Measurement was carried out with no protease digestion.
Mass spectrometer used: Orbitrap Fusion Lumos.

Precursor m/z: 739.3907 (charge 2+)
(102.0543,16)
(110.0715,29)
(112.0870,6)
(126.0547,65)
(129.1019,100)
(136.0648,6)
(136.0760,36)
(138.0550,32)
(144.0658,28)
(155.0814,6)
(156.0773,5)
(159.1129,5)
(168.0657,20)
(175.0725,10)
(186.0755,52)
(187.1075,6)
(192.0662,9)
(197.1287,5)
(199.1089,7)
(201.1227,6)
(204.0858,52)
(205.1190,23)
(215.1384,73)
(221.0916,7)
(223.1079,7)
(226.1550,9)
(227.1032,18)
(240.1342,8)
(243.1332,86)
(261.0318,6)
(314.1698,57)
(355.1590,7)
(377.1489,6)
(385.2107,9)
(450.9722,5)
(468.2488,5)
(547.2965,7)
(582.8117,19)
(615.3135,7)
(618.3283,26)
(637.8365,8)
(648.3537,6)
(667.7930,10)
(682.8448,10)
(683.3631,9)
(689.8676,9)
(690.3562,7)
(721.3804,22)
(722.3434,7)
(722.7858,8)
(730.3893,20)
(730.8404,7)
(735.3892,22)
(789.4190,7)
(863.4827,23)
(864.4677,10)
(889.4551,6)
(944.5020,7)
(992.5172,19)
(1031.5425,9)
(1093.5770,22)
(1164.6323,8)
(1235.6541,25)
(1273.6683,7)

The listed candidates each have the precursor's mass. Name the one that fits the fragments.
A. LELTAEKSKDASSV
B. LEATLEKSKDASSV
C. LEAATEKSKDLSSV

Answer C: LEAATEKSKDLSSV. b and y ions with a match: 6 for A, 9 for B and 16 for C.

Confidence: confident, 99%
Fragment matches: 102.05 -> imm E | 175.07 -> int(SS) | 187.11 -> y2-H2O | 201.12 -> int(LS) | 205.12 -> y2 | 215.14 -> a2 | 243.13 -> b2 | 314.17 -> b3 | 385.21 -> b4 | 468.25 -> b5-H2O | 547.30 -> y10²⁺ | 582.81 -> y11²⁺ | 618.33 -> y12²⁺ | 648.35 -> y6 | 682.84 -> y13²⁺ | 730.39 -> p-H2O²⁺ | 735.39 -> y7 | 863.48 -> y8 | 992.52 -> y9 | 1093.58 -> y10 | 1164.63 -> y11 | 1235.65 -> y12 | 1273.67 -> b12